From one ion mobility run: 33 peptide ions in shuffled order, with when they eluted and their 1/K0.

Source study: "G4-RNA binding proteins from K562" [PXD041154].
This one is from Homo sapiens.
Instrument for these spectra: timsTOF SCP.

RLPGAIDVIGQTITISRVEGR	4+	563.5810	33.2	0.836
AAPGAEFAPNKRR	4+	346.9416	10.6	0.677
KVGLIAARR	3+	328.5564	9.3	0.673
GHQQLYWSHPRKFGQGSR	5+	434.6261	13.8	0.724
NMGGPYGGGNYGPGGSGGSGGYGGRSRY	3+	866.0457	18.6	0.906
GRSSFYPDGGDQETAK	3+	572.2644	14.5	0.788
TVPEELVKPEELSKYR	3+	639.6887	23.5	0.885
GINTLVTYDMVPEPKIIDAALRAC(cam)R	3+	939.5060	38.2	1.104
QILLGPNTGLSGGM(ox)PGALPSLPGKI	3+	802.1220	37.6	1.016
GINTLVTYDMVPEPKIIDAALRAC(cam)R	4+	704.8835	37.9	0.941
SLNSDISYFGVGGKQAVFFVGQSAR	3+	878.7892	36.8	1.099
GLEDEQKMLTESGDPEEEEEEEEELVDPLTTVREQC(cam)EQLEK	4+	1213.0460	37.9	0.992
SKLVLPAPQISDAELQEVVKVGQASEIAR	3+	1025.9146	37.4	1.063
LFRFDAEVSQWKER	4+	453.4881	27.7	0.773
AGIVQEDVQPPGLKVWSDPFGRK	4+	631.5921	31.5	0.851
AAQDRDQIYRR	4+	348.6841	8.8	0.640
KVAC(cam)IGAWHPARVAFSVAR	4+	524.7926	23.0	0.850
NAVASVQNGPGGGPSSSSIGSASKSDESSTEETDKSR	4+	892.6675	14.4	1.013
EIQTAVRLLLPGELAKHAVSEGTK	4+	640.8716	29.7	0.915
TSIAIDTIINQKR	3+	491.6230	25.1	0.800
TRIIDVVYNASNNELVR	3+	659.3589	30.3	0.843
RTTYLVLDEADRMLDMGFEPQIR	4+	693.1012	41.5	0.910
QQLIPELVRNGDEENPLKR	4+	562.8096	26.7	0.826
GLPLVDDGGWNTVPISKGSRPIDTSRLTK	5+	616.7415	28.9	0.865
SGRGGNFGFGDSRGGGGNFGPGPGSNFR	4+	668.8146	22.4	0.876
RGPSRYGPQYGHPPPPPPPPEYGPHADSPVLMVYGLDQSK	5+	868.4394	27.2	1.071
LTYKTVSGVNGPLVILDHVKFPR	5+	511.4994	34.0	0.821
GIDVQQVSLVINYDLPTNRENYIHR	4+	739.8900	34.5	0.911
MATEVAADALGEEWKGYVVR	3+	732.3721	33.8	0.953
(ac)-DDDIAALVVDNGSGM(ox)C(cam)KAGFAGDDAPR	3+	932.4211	35.2	1.035
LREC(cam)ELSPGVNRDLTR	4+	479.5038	16.6	0.773
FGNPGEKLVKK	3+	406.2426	12.1	0.667
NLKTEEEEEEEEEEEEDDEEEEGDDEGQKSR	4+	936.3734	16.5	1.006